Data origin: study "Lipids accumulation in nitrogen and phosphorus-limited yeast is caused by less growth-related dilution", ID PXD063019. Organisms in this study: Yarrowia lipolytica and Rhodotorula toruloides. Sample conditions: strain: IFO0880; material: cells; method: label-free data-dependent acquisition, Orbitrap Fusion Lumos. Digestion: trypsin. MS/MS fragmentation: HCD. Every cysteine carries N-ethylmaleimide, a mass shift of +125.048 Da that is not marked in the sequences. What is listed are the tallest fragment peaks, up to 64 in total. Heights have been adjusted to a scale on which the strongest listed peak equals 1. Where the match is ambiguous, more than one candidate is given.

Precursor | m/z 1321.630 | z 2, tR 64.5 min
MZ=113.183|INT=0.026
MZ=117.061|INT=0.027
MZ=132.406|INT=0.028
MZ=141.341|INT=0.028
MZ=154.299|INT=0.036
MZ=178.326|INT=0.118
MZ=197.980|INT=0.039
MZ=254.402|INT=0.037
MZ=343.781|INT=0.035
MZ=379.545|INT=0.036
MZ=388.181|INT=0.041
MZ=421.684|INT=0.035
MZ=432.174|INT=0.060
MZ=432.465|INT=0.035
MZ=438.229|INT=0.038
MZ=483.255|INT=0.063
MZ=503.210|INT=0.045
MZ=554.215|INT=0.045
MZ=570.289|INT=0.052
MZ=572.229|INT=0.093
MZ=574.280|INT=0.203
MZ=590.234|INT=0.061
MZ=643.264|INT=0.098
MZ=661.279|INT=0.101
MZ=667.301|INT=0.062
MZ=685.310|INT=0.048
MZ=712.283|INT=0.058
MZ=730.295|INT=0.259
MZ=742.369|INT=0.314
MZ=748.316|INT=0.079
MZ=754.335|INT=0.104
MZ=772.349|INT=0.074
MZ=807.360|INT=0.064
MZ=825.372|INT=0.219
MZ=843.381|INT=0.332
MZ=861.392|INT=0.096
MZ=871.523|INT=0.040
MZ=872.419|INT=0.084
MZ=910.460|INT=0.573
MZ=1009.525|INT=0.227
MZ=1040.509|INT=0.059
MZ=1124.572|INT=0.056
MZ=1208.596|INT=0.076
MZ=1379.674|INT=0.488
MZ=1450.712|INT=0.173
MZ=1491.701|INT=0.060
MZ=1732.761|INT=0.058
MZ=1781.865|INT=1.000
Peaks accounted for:
388.181,b5
503.210,b6
572.229,b7-H2O
574.280,y6
590.234,b7
643.264,b8-H2O
661.279,b8
730.295,b9-H2O
742.369,y8
843.381,b10-H2O
861.392,b10
910.460,y10
1009.525,y11
1379.674,y15
1450.712,y16
1781.865,y19
Ranked matches:
1. ASAASDSASIPSFAPSADVPAPAPADSGK	probable
PTMs: none | Chemical formula: C113H176N30O43 | Explained intensity: 69% | Cleavages seen: 11 of 28 | Organism: Rhodotorula toruloides | Measured neutral mass: 2641.245 Da